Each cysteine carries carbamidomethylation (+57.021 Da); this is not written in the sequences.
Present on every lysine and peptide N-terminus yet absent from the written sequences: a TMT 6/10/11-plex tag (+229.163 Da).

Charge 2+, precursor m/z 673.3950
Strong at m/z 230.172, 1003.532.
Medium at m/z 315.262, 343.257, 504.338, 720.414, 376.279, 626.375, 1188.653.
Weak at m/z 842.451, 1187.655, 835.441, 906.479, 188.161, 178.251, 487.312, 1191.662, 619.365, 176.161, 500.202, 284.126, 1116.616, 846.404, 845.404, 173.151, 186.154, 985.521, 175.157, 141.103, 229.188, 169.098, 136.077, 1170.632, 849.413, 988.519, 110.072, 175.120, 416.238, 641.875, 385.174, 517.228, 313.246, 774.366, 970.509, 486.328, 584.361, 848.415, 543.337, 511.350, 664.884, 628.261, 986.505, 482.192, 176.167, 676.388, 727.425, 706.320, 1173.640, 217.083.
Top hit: LPADTDQK
Assignment confidence: confident, 99%
Mods: only the fixed ones
Monoisotopic mass: 1344.7655 Da
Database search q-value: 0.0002
From protein: Putative restriction endonuclease domain-containing protein (Dhaf_1002, B8FYH5)
Fragment ions: int PA-28 141.103, int PA 169.098, int DT 217.083, tag ion 230.172, int PAD 284.126, a1 315.262, b1 343.257, y1 376.279, int PADT 385.174, y2-18 486.328, y2-17 487.312, int PADTD 500.202, y2 504.338, b3 511.350, y3 619.365, b4 626.375, int PADTDQ 628.261, precursor-17^2 664.884, y4 720.414, b5 727.425, y5 835.441, b6 842.451, y6 906.479, b7 970.509, y7-18 985.521, y7-17 986.505, y7 1003.532

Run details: The sample analysed here came from Desulfitobacterium hafniense DCB-2. Recorded for this sample: strain: DCB-2; material: cells; extract: OFF-Gel peptide fraction; fraction: 01. The protein sample was treated with trypsin for digestion. The spectra come from Orbitrap Fusion Lumos, and fragmentation was by HCD.